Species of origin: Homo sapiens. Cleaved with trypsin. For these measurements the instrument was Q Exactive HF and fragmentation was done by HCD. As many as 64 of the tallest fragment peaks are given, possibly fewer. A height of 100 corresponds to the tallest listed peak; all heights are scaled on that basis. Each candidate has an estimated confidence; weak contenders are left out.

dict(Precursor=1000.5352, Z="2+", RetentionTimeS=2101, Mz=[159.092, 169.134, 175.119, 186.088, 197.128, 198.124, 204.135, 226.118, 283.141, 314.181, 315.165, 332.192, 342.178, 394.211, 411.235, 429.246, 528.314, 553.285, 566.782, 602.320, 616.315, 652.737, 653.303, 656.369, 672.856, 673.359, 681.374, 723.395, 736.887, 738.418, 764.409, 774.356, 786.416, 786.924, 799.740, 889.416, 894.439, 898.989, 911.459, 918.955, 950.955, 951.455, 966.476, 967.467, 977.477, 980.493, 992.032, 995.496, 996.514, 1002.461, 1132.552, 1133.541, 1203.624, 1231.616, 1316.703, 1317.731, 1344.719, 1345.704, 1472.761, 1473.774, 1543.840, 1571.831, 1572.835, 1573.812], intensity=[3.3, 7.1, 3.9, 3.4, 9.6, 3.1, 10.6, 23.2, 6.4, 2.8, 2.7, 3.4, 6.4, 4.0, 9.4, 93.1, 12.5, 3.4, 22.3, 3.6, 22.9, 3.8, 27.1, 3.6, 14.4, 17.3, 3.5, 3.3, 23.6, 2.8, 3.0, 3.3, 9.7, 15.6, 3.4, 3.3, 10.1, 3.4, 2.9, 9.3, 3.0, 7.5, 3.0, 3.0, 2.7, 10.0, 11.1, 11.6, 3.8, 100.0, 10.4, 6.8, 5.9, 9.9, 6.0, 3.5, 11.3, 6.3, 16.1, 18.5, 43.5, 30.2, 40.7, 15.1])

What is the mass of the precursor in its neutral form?
1999.056 Da; that is (m/z − 1.00728) times 2.

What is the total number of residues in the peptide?
Length: 17 residues.

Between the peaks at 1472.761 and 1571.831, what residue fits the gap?
A gap of 99.070 fits valine (V), residue mass 99.068.

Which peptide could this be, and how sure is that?
RAYFDLQTHVIQVPQGK (0.90)

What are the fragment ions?
169.134 (int. VP-CO) | 186.088 (int. QG) | 197.128 (int. VP) | 198.124 (int. PQ-CO) | 204.135 (y2) | 226.118 (int. PQ) | 283.141 (int. PQG) | 314.181 (y3-H2O) | 315.165 (y3-NH3) | 332.192 (y3) | 411.235 (y4-H2O) | 429.246 (y4) | 528.314 (y5) | 566.782 (b9++) | 616.315 (b10++) | 653.303 (b5) | 656.369 (y6) | 672.856 (b11++) | 673.359 (b11++ M+1) | 723.395 (y13-NH3++) | 736.887 (b12++) | 786.416 (b13++) | 786.924 (b13++ M+1) | 894.439 (b7) | 898.989 (b15++) | 977.477 (b8-H2O) | 992.032 (precursor-NH3++) | 995.496 (b8) | 1132.552 (b9) | 1203.624 (a10) | 1231.616 (b10) | 1316.703 (a11) | 1344.719 (b11) | 1472.761 (b12) | 1473.774 (b12 M+1) | 1543.840 (a13) | 1571.831 (b13) | 1572.835 (b13 M+1)

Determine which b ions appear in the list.
b5, b7, b8, b9, b10, b11, b12, b13 and b15.